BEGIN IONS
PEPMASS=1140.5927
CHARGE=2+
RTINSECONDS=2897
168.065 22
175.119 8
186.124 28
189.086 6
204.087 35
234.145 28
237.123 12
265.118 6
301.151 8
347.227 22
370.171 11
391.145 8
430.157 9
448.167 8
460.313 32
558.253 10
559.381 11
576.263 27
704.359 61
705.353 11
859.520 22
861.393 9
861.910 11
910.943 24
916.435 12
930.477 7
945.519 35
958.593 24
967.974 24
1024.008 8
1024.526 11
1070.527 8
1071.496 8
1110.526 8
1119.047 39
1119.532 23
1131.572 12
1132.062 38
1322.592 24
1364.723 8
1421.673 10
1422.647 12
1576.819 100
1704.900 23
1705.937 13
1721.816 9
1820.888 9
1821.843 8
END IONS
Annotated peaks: y2 +SK = 234.15, y3 +L = 347.23, y4 +L = 460.31, y5 +V = 559.38, y9 = 859.52, y10 +V = 958.59, y13 +QYD = 1364.72, y15 +PD = 1576.82, y16 +K = 1704.90, y18(2+) +GK = 945.52, b2 +ST = 189.09, b4 +SD = 391.15, b5 +G = 448.17, b6 +K = 576.26, b7 +K = 704.36, b9 +PD = 916.44, b12 +QYD = 1322.59, b13 +V = 1421.67, b17 = 1721.82, b17(2+) = 861.39, b18 +V = 1820.89, b18(2+) = 910.94, b20(2+) +LL = 1024.01, b5-H2O = 430.16, b6-H2O = 558.25, p-H2O(2+) = 1131.57, p-NH3(2+) = 1132.06, int(GK) = 186.12, int(DGK) = 301.15
Best hit: STSDGKKPDQYDVGSGVVLLSK
Probability correct: 99%
Molecular formula: C98H162N26O36
Precursor mass error: +2.8 ppm
Bond coverage: 12 of 21
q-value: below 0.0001
Protein: Uncharacterized protein (DPMN_074240, A0A9D4BDW3)
Residues: 440-461

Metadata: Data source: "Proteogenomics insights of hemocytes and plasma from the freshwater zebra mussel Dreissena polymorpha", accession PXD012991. The specimen is from Dreissena polymorpha. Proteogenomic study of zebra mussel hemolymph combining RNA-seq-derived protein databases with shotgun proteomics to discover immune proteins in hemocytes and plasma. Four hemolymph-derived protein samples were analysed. The enzyme used for digestion was trypsin. Instrument | Q Exactive.